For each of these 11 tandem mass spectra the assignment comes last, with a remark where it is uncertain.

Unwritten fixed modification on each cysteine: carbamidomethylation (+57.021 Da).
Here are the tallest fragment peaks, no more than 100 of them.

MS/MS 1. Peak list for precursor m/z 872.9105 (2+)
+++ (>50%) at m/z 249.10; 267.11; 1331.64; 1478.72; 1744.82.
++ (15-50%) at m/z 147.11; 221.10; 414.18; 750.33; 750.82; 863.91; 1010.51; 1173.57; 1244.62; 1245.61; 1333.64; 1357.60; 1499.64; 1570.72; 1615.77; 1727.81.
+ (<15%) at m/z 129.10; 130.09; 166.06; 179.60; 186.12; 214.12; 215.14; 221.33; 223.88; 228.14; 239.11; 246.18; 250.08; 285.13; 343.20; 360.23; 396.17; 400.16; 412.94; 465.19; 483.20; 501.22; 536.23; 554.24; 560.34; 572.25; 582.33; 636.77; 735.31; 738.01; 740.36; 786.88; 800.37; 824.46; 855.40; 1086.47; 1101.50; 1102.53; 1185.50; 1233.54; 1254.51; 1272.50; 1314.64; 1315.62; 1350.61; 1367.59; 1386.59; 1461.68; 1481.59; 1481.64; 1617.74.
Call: EHFSAYGEIESINVK plus a sodium ion in place of a proton (+21.982 Da), site not determined
Certainty: strong
Could also be: none found
Peaks accounted for:
y(1): 147.11
y(2): 246.18
y(3): 360.23
y(5): 560.34
y(7): 824.46
y(9): 1010.51
y(10): 1173.57
y(11): 1244.62
y(12): 1331.64
y(13): 1478.72
y(14): 1615.77
b(2): 267.11
b(3): 414.18
b(4): 501.22
b(5): 572.25
b(6): 735.31
b(10): 1185.50
b(11): 1272.50
b(11)(2+): 636.77
b(13): 1499.64
b(13)(2+): 750.33
y(1)-H2O: 129.10
y(1)-NH3: 130.09
y(3)-NH3: 343.20
y(12)-NH3: 1314.64
y(13)-NH3: 1461.68
b(2)-H2O: 249.10
b(3)-H2O: 396.17
b(4)-H2O: 483.20
b(5)-H2O: 554.24
b(11)-H2O: 1254.51
b(12)-H2O: 1367.59
b(13)-H2O: 1481.64
a(2): 239.11
prec-H2O(2+): 863.91
prec: 1744.82
int NV-CO: 186.12
int NV: 214.12
int IN: 228.14
int HF: 285.13

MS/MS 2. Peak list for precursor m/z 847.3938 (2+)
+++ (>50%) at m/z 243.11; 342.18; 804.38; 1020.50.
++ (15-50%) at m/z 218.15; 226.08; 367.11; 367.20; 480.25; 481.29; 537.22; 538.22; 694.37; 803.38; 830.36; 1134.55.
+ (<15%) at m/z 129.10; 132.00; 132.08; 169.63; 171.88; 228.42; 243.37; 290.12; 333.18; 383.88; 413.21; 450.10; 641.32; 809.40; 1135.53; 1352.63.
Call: NQVAM(ox)NPNN(deam)TIFDAK
Certainty: strong
Could also be: none found
Error: -2.8 ppm
Peaks accounted for:
y(2): 218.15
y(3): 333.18
y(4): 480.25
y(6): 694.37
y(7): 809.40
y(9): 1020.50
y(10): 1134.55
y(12): 1352.63
b(2): 243.11
b(3): 342.18
b(4): 413.21
y(1)-H2O: 129.10
b(2)-NH3: 226.08

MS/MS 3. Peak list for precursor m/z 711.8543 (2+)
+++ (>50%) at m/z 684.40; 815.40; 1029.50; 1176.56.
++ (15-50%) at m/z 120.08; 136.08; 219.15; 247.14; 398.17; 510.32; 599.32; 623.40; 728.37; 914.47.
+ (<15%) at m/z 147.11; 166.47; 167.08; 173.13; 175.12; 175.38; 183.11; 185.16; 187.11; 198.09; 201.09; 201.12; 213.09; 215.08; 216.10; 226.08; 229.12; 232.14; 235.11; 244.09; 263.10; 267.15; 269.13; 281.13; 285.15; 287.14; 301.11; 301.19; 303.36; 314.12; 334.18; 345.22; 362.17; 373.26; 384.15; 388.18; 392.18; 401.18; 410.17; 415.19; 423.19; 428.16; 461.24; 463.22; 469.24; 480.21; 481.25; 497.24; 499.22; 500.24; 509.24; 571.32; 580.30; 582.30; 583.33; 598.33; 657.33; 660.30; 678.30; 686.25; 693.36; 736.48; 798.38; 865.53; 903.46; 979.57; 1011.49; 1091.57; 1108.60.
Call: VFFDVSAD(-h2o)GSALGR
Certainty: weak
Could also be: VFFDVSADGS(-h2o)ALGR [very weak]
Peaks accounted for for the leading candidate:
y(1): 175.12
y(2): 232.14
y(7): 657.33
y(8): 728.37
y(9): 815.40
y(10): 914.47
y(11): 1029.50
y(12): 1176.56
b(2): 247.14
b(4): 509.24
y(11)-H2O: 1011.49
a(2): 219.15
a(4): 481.25
int VS: 187.11
int GSA-H2O: 198.09
int GSA: 216.10
int AD(-h2o)G: 226.08
int FD-CO: 235.11
int FD: 263.10
int FDV: 362.17
int FFD: 410.17
imm. F: 120.08

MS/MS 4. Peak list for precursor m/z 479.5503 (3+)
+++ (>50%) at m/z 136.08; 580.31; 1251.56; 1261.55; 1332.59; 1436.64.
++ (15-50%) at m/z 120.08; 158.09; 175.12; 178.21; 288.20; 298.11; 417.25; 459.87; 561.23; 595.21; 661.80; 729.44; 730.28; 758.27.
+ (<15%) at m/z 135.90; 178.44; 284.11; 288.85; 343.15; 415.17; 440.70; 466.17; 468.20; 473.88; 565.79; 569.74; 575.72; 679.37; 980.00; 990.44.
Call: NALEEYVYELR + a calcium ion in place of two protons (+37.947 Da) (site open)
Certainty: strong
Could also be: none found
Peaks accounted for:
y(1): 175.12
y(2): 288.20
y(3): 417.25
y(4): 580.31
y(5): 679.37
y(8)(2+): 569.74
y(9): 1251.56
y(10)(2+): 661.80
b(4): 466.17
b(5): 595.21
b(6): 758.27
y(8)-NH3(2+): 561.23
a(2): 158.09
a(6): 730.28
prec-NH3(3+): 473.88
prec: 1436.64
imm. Y: 136.08

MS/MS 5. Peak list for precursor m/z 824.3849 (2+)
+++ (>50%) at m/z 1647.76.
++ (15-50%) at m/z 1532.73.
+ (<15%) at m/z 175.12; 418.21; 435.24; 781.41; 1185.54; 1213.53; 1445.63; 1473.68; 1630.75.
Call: DYGVLNEETGIPYR plus a sodium ion in place of a proton (+21.982 Da), site not determined
Certainty: weak
Could also be: none found
Peaks accounted for:
y(1): 175.12
y(3): 435.24
y(13): 1532.73
b(11): 1213.53
b(13): 1473.68
y(3)-NH3: 418.21
a(11): 1185.54
prec: 1647.76

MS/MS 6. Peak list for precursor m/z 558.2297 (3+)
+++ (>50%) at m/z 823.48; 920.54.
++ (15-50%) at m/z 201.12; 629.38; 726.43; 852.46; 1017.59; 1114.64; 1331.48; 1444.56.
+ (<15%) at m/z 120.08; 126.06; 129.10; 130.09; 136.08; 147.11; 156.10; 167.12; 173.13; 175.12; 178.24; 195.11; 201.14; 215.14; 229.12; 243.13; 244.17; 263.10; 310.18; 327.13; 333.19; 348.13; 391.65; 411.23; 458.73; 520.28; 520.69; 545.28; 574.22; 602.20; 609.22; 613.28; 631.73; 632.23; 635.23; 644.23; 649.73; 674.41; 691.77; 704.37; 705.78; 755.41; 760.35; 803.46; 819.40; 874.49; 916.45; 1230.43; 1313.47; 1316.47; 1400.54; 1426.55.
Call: DIITGDEMFSDTYK + a calcium ion in place of two protons (+37.947 Da) (site open)
Certainty: strong
Could also be: none found
Peaks accounted for:
y(1): 147.11
y(2): 310.18
y(3): 411.23
y(5): 613.28
y(6): 760.35
y(10): 1230.43
y(11): 1331.48
y(12): 1444.56
b(2): 229.12
y(1)-H2O: 129.10
y(1)-NH3: 130.09
y(11)-H2O: 1313.47
y(12)-H2O: 1426.55
b(6)-H2O: 635.23
a(2): 201.12
imm. F: 120.08
imm. Y: 136.08

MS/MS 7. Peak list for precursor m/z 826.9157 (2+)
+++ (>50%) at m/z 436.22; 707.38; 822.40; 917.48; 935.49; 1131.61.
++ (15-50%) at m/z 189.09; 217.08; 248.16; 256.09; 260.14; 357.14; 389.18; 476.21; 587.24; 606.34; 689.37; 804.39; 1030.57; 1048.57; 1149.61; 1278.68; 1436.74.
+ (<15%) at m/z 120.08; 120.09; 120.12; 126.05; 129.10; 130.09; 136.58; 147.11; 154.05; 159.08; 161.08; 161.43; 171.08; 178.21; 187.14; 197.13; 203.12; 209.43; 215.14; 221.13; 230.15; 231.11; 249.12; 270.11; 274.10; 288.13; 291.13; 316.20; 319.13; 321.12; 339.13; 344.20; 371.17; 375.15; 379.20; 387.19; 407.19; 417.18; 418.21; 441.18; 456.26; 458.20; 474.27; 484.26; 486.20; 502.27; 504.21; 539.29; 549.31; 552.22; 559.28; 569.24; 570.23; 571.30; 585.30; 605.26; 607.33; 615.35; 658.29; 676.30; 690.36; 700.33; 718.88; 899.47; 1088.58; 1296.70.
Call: SEGT(-h2o)FTIIDTGIGMTK
Certainty: weak
Could also be: SEGTFT(-h2o)IIDTGIGMTK [very weak]
Peaks accounted for for the leading candidate:
y(1): 147.11
y(2): 248.16
y(3): 379.20
y(4): 436.22
y(5): 549.31
y(6): 606.34
y(7): 707.38
y(8): 822.40
y(9): 935.49
y(10): 1048.57
y(11): 1149.61
y(12): 1296.70
y(14): 1436.74
y(14)(2+): 718.88
b(2): 217.08
b(3): 274.10
b(4): 357.14
b(5): 504.21
b(6): 605.26
y(1)-H2O: 129.10
y(1)-NH3: 130.09
y(2)-H2O: 230.15
y(4)-H2O: 418.21
y(7)-H2O: 689.37
y(8)-H2O: 804.39
y(9)-H2O: 917.48
y(10)-H2O: 1030.57
y(11)-H2O: 1131.61
y(12)-H2O: 1278.68
b(3)-H2O: 256.09
b(4)-H2O: 339.13
b(5)-H2O: 486.20
b(6)-H2O: 587.24
b(7)-H2O: 700.33
a(2): 189.09
a(5): 476.21
int TG: 159.08
int TI-CO: 187.14
int TI-H2O: 197.13
int T(-h2o)F-CO: 203.12
int TI: 215.14
int FT-CO: 221.13
int T(-h2o)F: 231.11
int FT: 249.12
int EGT(-h2o): 270.11
int GT(-h2o)F: 288.13
int IDTG: 387.19
int GT(-h2o)FT: 389.18
int EGT(-h2o)F: 417.18
imm. F: 120.08

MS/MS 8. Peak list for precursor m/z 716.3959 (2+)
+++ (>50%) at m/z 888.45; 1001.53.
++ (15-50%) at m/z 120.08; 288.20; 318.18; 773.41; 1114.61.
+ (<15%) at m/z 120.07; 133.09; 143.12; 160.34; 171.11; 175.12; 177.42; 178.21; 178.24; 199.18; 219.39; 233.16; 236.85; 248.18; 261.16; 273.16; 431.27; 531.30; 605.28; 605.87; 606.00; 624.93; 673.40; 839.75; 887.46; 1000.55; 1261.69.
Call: GLFIIDELQN(deam)LR
Certainty: strong
Could also be: none found
Error: +0.2 ppm
Peaks accounted for:
y(1): 175.12
y(2): 288.20
y(4): 531.30
y(6): 773.41
y(7): 888.45
y(8): 1001.53
y(9): 1114.61
y(10): 1261.69
b(2): 171.11
b(3): 318.18
b(4): 431.27
a(2): 143.12
int LF-CO: 233.16
int LF: 261.16
imm. F: 120.08

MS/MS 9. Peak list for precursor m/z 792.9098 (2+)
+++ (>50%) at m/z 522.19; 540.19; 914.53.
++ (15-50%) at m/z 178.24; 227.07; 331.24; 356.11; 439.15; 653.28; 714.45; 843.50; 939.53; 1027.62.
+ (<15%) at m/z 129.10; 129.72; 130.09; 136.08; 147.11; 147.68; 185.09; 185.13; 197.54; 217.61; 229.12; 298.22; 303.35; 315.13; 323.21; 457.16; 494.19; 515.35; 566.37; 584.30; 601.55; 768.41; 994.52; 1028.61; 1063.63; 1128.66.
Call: EN(-nh3)ETTLAEAQALAIK
Certainty: moderate
Could also be: none found
Peaks accounted for:
y(1): 147.11
y(3): 331.24
y(5): 515.35
y(7): 714.45
y(8): 843.50
y(9): 914.53
y(10): 1027.62
y(11): 1128.66
b(2): 227.07
b(3): 356.11
b(4): 457.16
y(1)-H2O: 129.10
y(1)-NH3: 130.09
b(4)-H2O: 439.15
b(5)-H2O: 540.19
b(6)-H2O: 653.28
int LA: 185.13
int LAI: 298.22

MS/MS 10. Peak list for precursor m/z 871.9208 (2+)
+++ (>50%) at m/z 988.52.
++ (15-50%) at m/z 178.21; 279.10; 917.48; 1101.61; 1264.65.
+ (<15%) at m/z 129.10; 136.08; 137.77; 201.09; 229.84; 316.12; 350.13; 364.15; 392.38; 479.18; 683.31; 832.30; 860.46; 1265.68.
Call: YN(deam)AEYIAGGSVQNSLR
Certainty: strong
Could also be: none found
Error: -0.0 ppm
Peaks accounted for:
y(8): 860.46
y(9): 917.48
y(10): 988.52
y(11): 1101.61
y(12): 1264.65
b(2): 279.10
b(3): 350.13
b(4): 479.18
int AE: 201.09
int N(deam)AE: 316.12
int AEY: 364.15
imm. Y: 136.08

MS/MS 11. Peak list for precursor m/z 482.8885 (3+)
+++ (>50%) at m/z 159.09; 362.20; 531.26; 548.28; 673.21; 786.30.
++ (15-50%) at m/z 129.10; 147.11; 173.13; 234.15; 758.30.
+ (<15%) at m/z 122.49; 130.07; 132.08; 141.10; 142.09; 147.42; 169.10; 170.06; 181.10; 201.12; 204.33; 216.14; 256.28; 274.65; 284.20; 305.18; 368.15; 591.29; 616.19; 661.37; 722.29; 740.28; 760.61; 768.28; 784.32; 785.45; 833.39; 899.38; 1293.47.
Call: SIEM(ox)DGLLWGASK with an aluminium ion in place of three protons (+23.958 Da); the site is not settled
Certainty: strong
Could also be: none found
Peaks accounted for:
y(1): 147.11
y(2): 234.15
y(3): 305.18
y(4): 362.20
y(5): 548.28
y(5)(2+): 274.65
y(6): 661.37
b(2): 201.12
b(5): 616.19
b(6): 673.21
b(7): 786.30
b(8): 899.38
y(1)-H2O: 129.10
y(2)-H2O: 216.14
y(5)-NH3: 531.26
b(7)-H2O: 768.28
a(2): 173.13
a(7): 758.30
int GLL: 284.20
imm. W: 159.09

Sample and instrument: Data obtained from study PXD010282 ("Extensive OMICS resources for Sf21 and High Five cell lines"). Species listed for the study: Spodoptera frugiperda and Trichoplusia ni. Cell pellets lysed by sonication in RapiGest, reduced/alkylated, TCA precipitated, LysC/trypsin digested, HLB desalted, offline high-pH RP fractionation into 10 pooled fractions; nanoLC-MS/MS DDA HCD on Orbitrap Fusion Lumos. enzyme=trypsin. Fragments with a clear isotope pattern were recalculated as singly charged ions.